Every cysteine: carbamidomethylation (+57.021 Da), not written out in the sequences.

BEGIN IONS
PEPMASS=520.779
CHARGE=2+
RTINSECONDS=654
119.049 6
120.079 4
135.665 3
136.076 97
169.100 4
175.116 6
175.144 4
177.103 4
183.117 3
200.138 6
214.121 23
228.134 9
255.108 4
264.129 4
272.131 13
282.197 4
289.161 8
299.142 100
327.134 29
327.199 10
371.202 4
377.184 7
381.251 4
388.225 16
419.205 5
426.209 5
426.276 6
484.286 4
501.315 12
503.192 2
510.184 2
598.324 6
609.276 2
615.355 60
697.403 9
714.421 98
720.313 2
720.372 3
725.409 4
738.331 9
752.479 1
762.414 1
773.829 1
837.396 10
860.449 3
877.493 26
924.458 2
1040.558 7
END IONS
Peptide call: YYVNLVNR
Confidence: 99%
Competing matches: none found
Bonds covered: 7 of 7
Order not fixed by the main ion series: none
Ion assignments: {"y1": 175.116, "y2": 289.161, "y3": 388.225, "y4": 501.315, "y5": 615.355, "y6": 714.421, "y7": 877.493, "b2": 327.134, "b3": 426.209, "y2-NH3": 272.131, "y3-NH3": 371.202, "y4-NH3": 484.286, "y5-NH3": 598.324, "y6-NH3": 697.403, "y7-NH3": 860.449, "a2": 299.142, "precursor": 1040.558, "int. NL-CO": 200.138, "int. VN": 214.121, "int. NL": 228.134, "int. YVN": 377.184, "imm Y": 136.076}

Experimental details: The study asks how abscisic acid signalling through protein phosphorylation changes during after-ripening, when barley seed dormancy is lost. Phosphoproteomes of embryos from barley grains were compared. Experimental condition: organism: Hordeum vulgare; material: seed embryo; extract: phosphopeptide enrichment (HAMMOC). Digested with trypsin. Measured on TripleTOF 5600.